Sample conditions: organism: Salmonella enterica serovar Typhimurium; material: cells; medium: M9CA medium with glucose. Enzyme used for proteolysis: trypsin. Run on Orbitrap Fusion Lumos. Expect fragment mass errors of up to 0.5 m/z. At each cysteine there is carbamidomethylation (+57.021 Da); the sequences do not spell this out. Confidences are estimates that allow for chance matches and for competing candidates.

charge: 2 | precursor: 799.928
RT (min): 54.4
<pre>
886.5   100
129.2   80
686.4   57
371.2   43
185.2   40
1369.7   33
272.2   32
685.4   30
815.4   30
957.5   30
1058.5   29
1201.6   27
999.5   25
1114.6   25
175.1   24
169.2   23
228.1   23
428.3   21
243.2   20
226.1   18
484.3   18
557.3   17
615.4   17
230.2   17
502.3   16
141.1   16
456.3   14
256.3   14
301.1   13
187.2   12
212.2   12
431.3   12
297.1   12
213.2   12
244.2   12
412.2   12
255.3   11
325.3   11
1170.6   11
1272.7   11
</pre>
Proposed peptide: TKPASDIAEAIAAGQR, 99%
Elemental formula: C67H115N21O24
Bonds covered: 12 of 15
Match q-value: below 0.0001
Residues whose order the peaks leave open: T1-K2, A13-Q15
Assigned peaks: 175.1 = y1, 431.3 = y4, 502.3 = y5, 615.4 = y6, 686.4 = y7, 815.4 = y8, 886.5 = y9, 999.5 = y10, 1114.6 = y11, 1201.6 = y12, 1272.7 = y13, 1369.7 = y14, 230.2 = b2, 484.3 = y5-H2O, 212.2 = b2-H2O, 685.4 = y14(2+) or a7